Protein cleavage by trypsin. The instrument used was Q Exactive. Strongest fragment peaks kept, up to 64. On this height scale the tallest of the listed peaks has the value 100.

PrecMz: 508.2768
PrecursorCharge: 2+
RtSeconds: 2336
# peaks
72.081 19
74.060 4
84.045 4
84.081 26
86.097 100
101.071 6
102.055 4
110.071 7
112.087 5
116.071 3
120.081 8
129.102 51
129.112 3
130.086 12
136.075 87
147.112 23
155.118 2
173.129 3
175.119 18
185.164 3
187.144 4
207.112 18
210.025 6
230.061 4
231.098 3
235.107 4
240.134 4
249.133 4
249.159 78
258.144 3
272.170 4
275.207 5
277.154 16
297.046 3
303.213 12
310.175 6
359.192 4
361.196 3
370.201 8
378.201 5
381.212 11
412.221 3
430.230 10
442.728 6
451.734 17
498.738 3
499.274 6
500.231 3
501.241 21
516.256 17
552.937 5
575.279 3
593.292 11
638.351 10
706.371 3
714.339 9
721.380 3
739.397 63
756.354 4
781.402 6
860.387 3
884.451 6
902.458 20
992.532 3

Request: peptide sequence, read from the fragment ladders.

The precursor m/z of 508.2768 at charge 2+ translates to a neutral mass of 1014.539 Da.

y ions: C-terminus first, starting mass water plus a proton (19.018):
y1 147.112: +128.094 = K
y2 310.175: +163.063 = Y
y3 381.212: +71.037 = A
y5 638.351: +257.139 = a gap consistent with E + K, or R + T
y6 739.397: +101.046 = T
y7 902.458: +163.061 = Y
Remainder from the last y ion to MH+: 113.09 = L/I

From a start of one proton (1.007), the b ions read from the N-terminal end:
b2 277.154: +276.147 = a gap consistent with L/I + Y
b3 378.201: +101.047 = T
b? 706.371: +328.170 = a stretch of undetermined residues
MH+ minus water minus the last b ion: 291.16 = a gap consistent with K + Y

Partial sequence: LYT{257.139}AYK. L = Leu or Ile.

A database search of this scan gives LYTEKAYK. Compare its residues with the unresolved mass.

The gap of 257.139 is EK, calculated 257.138.
Whole peptide: calculated 1014.539 Da, measured 1014.539.

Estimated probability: 0.98
Peak assignments:
147.112,y1
310.175,y2
381.212,y3
638.351,y5
739.397,y6
370.201,y6²⁺
902.458,y7
451.734,y7²⁺
277.154,b2
378.201,b3
706.371,b6
129.102,y1-H2O
130.086,y1-NH3
721.380,y6-H2O
361.196,y6-H2O²⁺
884.451,y7-H2O
442.728,y7-H2O²⁺
249.159,a2
499.274,prec-H2O²⁺
207.112,internal AY-CO
231.098,internal TE
235.107,internal AY
240.134,internal EK-H2O
258.144,internal EK
359.192,internal TEK
430.230,internal TEKA
74.060,imm T
84.045,imm E-H2O
84.081,imm K-NH3
86.097,imm L/I
102.055,imm E
136.075,imm Y